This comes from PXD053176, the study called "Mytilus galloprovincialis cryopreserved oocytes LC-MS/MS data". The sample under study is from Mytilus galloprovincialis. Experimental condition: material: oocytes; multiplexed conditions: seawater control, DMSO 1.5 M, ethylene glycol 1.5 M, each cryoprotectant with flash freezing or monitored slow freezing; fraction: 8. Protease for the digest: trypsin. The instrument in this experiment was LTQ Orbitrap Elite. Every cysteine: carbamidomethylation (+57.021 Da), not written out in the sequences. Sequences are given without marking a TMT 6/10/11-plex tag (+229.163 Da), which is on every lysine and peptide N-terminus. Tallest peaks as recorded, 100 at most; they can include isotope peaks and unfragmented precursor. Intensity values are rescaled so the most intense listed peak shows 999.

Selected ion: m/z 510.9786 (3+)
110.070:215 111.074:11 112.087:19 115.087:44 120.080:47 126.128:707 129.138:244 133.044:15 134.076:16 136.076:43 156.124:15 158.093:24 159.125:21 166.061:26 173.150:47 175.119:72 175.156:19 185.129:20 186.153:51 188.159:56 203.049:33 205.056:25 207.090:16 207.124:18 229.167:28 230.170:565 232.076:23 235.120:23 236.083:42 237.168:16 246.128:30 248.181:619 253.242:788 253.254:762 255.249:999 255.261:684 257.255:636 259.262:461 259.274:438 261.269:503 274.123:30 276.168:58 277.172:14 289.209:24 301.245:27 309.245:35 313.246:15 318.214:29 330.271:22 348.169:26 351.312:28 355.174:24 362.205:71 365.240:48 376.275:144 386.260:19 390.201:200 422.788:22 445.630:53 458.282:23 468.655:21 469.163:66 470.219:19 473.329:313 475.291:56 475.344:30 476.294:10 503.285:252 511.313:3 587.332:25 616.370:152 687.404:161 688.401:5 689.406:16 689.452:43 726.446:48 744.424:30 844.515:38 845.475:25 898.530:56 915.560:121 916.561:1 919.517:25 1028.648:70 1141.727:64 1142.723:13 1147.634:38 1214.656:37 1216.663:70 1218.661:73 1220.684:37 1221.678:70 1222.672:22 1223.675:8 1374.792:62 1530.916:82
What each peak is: y(1) +K = 376.275 | y(2) +P = 473.329 | y(2) 2+ = 237.168 | y(6) = 844.515 | y(7) +A = 915.560 | y(7) 2+ = 458.282 | y(8) +I = 1028.648 | y(9) +L = 1141.727 | b(1) +C = 390.201 | b(2) +L = 503.285 | b(3) +I = 616.370 | b(4) +A = 687.404 | b(6) +TG = 845.475 | y(5)-NH3 = 726.446 | y(7)-NH3 = 898.530 | a(1) = 362.205 | a(2) = 475.291 | prec = 1530.916 | Imm-R-NH3 = 112.087 | Imm-C(cam) = 133.044 | cleaved tag = 230.170 | reporter = 126.128 | reporter = 129.138 | a(2) isotope = 476.294 | y(7) isotope = 916.561 | y(9) isotope = 1142.723
Possible sequences:
1) CLIATGGRPK - 90%
PTMs: only the fixed ones | Bond coverage: 7 of 9 | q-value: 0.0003 | Protein's organism: Mytilus galloprovincialis | Precursor neutral mass: 1529.914 Da | Residues whose order the peaks leave open: T5-G6, G7-R8